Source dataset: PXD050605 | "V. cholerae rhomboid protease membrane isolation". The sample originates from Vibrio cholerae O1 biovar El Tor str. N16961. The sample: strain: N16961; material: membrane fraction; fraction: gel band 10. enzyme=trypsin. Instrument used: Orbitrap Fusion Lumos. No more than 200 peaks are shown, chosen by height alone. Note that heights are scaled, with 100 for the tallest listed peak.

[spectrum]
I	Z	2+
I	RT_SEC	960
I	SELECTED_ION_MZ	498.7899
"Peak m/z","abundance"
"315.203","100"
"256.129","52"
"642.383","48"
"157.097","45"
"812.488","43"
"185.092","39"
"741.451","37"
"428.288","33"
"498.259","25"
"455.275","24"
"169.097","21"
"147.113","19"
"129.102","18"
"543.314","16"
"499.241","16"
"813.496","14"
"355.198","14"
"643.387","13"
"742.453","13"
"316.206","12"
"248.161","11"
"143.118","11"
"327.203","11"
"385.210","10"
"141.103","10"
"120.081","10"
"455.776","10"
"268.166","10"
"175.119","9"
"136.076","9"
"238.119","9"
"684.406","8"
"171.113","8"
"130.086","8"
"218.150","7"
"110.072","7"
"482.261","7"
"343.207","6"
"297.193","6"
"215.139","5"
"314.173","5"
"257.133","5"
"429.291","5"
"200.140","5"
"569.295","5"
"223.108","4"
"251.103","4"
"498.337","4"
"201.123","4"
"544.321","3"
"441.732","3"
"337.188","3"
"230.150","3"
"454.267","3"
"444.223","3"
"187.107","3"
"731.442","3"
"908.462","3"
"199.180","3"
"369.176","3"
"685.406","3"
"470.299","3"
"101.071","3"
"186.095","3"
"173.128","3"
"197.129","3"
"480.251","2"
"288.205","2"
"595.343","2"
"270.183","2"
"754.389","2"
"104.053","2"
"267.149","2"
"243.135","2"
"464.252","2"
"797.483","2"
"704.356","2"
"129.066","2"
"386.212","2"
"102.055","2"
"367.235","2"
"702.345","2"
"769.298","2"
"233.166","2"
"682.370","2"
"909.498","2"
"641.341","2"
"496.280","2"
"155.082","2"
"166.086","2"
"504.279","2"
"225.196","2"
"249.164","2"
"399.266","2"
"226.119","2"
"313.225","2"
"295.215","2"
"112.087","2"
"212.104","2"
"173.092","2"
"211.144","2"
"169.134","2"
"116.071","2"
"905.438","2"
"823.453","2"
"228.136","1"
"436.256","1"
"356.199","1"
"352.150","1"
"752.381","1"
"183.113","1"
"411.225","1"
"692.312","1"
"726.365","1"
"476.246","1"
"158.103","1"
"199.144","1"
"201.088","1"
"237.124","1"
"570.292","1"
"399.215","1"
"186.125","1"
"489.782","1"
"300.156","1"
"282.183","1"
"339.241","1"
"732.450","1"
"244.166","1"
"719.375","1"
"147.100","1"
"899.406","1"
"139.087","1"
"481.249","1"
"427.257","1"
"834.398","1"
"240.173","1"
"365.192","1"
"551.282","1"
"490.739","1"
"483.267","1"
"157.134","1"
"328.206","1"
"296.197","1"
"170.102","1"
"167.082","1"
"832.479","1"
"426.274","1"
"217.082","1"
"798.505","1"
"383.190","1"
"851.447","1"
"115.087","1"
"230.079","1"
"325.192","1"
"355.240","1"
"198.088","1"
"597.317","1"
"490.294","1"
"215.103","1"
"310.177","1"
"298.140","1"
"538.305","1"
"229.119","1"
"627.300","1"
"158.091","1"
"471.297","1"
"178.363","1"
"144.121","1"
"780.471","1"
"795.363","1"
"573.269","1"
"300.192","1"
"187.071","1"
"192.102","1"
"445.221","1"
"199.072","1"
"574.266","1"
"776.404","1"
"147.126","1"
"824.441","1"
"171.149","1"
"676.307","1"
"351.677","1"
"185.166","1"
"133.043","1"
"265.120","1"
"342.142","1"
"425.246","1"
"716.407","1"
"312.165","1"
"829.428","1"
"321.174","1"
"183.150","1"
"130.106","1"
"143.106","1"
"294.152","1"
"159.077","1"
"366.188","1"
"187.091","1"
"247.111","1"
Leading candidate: SPAVVDIPAK
Probability correct: 99%
Elemental formula: C45H77N11O14
Monoisotopic mass: 995.5651 Da
Bonds covered: 9 of 9
Source protein: Lipoprotein (VC_A0556, Q9KM33)
Position in protein: 88-97
Explained peaks: 147.113 y1; 218.150 y2; 315.203 y3; 428.288 y4; 543.314 y5; 642.383 y6; 741.451 y7; 812.488 y8; 455.275 y9++; 185.092 b2; 256.129 b3; 355.198 b4; 454.267 b5; 569.295 b6; 129.102 y1-H2O; 130.086 y1-NH3; 200.140 y2-H2O; 201.123 y2-NH3; 297.193 y3-H2O; 167.082 b2-H2O; 238.119 b3-H2O; 337.188 b4-H2O; 436.256 b5-H2O; 551.282 b6-H2O; 157.097 a2; 228.136 a3; 327.203 a4; 426.274 a5; 489.782 parent-H2O++; 141.103 int(PA-CO); 143.118 int(AV-CO); 169.097 int(PA); 171.113 int(AV); 171.149 int(VV-CO); 183.150 int(IP-CO); 187.107 int(VD-CO); 199.144 int(VV); 211.144 int(IP); 215.103 int(VD); 229.119 int(DI); 268.166 int(PAV); 270.183 int(AVV); 282.183 int(IPA); 314.173 int(VVD); 367.235 int(PAVV); 385.210 int(AVVD); 427.257 int(VVDI); 482.261 int(PAVVD); 595.343 int(PAVVDI); 130.106 y1-H2O iso1; 144.121 int(AV-CO) iso1; 158.103 a2 iso1; 170.102 int(PA) iso1; 186.095 b2 iso1; 257.133 b3 iso1; 316.206 y3 iso1; 328.206 a4 iso1; 356.199 b4 iso1; 386.212 int(AVVD) iso1; 429.291 y4 iso1; 455.776 y9++ iso1; 483.267 int(PAVVD) iso1; 544.321 y5 iso1; 643.387 y6 iso1; 742.453 y7 iso1; 813.496 y8 iso1